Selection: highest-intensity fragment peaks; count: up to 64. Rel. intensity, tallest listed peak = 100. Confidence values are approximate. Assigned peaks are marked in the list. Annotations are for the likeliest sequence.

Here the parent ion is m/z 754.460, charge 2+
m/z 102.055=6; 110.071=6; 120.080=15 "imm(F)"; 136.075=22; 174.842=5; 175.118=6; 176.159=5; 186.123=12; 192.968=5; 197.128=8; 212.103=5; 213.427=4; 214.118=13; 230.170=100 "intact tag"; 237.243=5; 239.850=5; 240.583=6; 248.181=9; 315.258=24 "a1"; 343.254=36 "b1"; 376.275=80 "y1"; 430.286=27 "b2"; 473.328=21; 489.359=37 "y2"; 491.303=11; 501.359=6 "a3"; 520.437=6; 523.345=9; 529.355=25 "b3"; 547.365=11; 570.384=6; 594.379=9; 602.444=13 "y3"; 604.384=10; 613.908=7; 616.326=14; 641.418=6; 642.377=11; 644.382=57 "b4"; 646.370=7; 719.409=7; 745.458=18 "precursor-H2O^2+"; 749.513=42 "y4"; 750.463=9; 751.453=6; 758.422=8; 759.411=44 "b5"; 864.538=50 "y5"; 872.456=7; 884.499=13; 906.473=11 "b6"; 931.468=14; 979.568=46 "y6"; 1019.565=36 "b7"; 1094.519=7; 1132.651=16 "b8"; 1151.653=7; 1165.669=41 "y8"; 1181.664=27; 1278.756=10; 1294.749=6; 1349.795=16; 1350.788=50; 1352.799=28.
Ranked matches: {"[TMT6plex]-ISVN[Deamidated]DFIIK[TMT6plex]": "99%"}
Elemental formula: C65[13C]8H120N12[15N]2O19
Monoisotopic mass: 1506.9063 Da
Share of listed intensity explained: 61%
Protein's organism: Felis catus
Precursor neutral mass: 1506.905 Da

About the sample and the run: Origin (species): Felis catus. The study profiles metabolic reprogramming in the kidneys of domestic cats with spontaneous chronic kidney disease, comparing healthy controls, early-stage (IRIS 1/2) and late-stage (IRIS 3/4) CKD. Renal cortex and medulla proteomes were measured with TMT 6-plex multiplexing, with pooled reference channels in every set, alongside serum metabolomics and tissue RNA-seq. Conditions of this sample: material: kidney cortex. Digested with trypsin. Acquisition was done on Orbitrap Fusion Lumos.